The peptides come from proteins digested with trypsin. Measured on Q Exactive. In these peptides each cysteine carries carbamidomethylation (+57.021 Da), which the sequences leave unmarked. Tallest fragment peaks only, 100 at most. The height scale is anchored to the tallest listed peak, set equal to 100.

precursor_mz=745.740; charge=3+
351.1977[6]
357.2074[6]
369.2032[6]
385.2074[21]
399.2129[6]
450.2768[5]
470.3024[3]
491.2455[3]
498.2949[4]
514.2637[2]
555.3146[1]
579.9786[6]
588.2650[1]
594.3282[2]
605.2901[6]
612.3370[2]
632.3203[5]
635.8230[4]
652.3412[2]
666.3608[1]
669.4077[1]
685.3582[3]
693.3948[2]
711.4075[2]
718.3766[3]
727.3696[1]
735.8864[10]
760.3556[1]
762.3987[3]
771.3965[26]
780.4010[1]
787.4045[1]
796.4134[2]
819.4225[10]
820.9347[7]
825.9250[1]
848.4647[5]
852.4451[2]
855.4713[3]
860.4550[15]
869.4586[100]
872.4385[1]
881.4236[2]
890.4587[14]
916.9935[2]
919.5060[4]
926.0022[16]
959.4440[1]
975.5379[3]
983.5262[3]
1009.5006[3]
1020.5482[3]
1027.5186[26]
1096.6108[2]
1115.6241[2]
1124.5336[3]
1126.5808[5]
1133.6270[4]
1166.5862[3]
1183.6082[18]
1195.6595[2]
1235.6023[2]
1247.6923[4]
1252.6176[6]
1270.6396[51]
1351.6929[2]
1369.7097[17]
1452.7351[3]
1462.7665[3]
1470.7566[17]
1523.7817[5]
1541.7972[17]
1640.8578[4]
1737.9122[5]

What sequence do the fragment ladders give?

Precursor at m/z 745.740 and 3+, hence neutral mass 2234.198 Da.

The y ions, taken from the C-terminus, build up from water plus a proton (19.018):
y? 491.2455: +472.2277 = unidentified residues
y? 605.2901: +114.0446 = N
y? 718.3766: +113.0865 = L/I
y? 819.4225: +101.0459 = T
y? 890.4587: +71.0362 = A
y? 1027.5186: +137.0599 = H
y? 1126.5808: +99.0622 = V
y? 1183.6082: +57.0274 = G
y? 1270.6396: +87.0314 = S
y? 1369.7097: +99.0701 = V
y? 1470.7566: +101.0469 = T
y? 1541.7972: +71.0406 = A
y? 1640.8578: +99.0606 = V
y? 1737.9122: +97.0544 = P
Last y -> MH+ (whole peptide): 497.29 = unidentified residues

Series: b; read from: N-terminus; start: a proton (1.007):
b? 385.2074: +384.2001 = unidentified residues
b? 498.2949: +113.0875 = L/I

So far the sequence reads (384.2001 Da)LPVATVSGVHATLN(472.2277 Da), with masses in place of the unread parts. Leu and Ile weigh the same, so both are written L.

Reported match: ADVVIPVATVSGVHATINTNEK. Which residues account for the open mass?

Gap 384.2001 -> ADVV (384.201)
Gap 472.2277 -> TNEK (472.228)
Peptide mass: 2234.191 Da (calculated).

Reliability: 99%
What each peak is: y17(2+) = 869.4586, y12 = 1270.6396, y9 = 1027.5186, y15(2+) = 771.3965, b4 = 385.2074, y11 = 1183.6082, y14 = 1470.7566, y13 = 1369.7097, y15 = 1541.7972, y18(2+) = 926.0022, y17-H2O(2+) = 860.4550, y8 = 890.4587, y7 = 819.4225, y14(2+) = 735.8864, y16(2+) = 820.9347, y5 = 605.2901, y15-H2O = 1523.7817, y10 = 1126.5808, y17 = 1737.9122, y16 = 1640.8578, y12(2+) = 635.8230, b5 = 498.2949, y15-H2O(2+) = 762.3987, y19(2+) = 975.5379, y6 = 718.3766, y9-H2O = 1009.5006, y14-H2O = 1452.7351, y4 = 491.2455, y13(2+) = 685.3582, y11-NH3 = 1166.5862, y13-H2O = 1351.6929, y9(2+) = 514.2637, y18-H2O(2+) = 916.9935, int. PVATVS = 555.3146, y5-NH3 = 588.2650, y14-NH3(2+) = 727.3696